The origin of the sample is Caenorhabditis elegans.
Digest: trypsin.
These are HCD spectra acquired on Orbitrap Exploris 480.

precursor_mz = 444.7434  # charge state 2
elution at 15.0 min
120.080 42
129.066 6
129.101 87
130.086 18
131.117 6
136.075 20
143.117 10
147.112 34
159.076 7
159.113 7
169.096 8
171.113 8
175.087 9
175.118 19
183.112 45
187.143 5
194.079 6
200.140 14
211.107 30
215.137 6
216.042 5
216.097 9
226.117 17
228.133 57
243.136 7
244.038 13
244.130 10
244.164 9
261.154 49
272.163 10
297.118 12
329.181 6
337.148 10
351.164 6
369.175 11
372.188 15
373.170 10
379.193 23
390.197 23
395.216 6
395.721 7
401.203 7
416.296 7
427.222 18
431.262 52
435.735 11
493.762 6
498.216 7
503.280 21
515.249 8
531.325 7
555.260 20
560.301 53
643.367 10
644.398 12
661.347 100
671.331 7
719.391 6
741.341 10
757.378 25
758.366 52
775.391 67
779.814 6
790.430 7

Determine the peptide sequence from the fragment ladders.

From precursor m/z 444.7434 and charge 2+, the neutral mass comes to 887.472 Da.

Here is the y series, read from the C-terminus and starting from water plus a proton (19.018):
y1 147.112: +128.094 = K
y2 261.154: +114.042 = N
y3 390.197: +129.043 = E
y4 503.280: +113.083 = L/I
y5 560.301: +57.021 = G
y6 661.347: +101.046 = T
y7 775.391: +114.044 = N
Gap between the last y ion and the whole peptide (MH+): 113.09 = L/I

For the b series, read from the N-terminus and start from a proton (1.007):
b2 228.133: +227.126 = a gap consistent with A + R, or L/I + N, or Q + V
b3 329.181: +101.048 = T

Record: peptide LNTGLENK, matched; mass 887.471 Da, calculated. Note that the steps do not separate L from I.

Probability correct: 99%
Peak annotations:
- 661.347: y6
- 129.101: y1-H2O
- 775.391: y7
- 228.133: b2
- 560.301: y5
- 758.366: y7-NH3
- 261.154: y2
- 147.112: y1
- 211.107: b2-NH3
- 757.378: y7-H2O
- 379.193: y7-H2O^2
- 390.197: y3
- 503.280: y4
- 130.086: y1-NH3
- 372.188: y3-H2O
- 200.140: a2
- 369.175: b4-NH3
- 435.735: prec-H2O^2
- 143.117: int(GL-CO)
- 373.170: y3-NH3
- 244.130: y2-NH3
- 216.097: int(NT)
- 171.113: int(GL)
- 159.076: int(TG)
- 401.203: int(TGLE)
- 243.136: y4-H2O^2
- 329.181: b3